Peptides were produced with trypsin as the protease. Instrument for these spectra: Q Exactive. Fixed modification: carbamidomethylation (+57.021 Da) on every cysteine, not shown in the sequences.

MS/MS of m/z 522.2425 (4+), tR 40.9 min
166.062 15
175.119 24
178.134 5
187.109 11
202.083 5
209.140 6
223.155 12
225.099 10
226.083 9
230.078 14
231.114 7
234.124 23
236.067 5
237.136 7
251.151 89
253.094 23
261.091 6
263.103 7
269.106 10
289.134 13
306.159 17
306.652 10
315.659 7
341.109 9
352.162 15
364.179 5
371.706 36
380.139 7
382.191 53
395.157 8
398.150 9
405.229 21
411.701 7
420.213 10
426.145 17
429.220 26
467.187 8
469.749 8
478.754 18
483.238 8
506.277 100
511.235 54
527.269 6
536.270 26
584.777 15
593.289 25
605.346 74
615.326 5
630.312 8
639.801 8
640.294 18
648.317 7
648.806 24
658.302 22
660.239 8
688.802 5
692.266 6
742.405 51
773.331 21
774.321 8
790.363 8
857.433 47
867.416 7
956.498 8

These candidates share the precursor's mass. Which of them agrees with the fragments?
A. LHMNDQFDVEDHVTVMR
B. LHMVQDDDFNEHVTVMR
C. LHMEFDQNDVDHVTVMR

Option C.

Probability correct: 99%
Fragment annotation: {"y1": 175.119, "int ND-CO": 202.083, "int HV-CO": 209.140, "a2": 223.155, "int DH-CO": 225.099, "int ND": 230.078, "int HV": 237.136, "b2": 251.151, "int DH": 253.094, "int ME": 261.091, "int FD": 263.103, "int HM": 269.106, "y2-NH3": 289.134, "y2": 306.159, "int VDH": 352.162, "b3-H2O": 364.179, "y6++": 371.706, "int HME-H2O": 380.139, "b3": 382.191, "int HME": 398.150, "y3": 405.229, "y7-H2O++": 420.213, "y7++": 429.220, "int DVDH": 467.187, "y8-H2O++": 469.749, "y8++": 478.754, "a4": 483.238, "y4": 506.277, "b4": 511.235, "y9++": 536.270, "y10-NH3++": 584.777, "y10++": 593.289, "y5": 605.346, "a5": 630.312, "b5-H2O": 640.294, "y11-H2O++": 648.317, "y11-NH3++": 648.806, "b5": 658.302, "y6": 742.405, "b6": 773.331, "y7": 857.433, "y8": 956.498}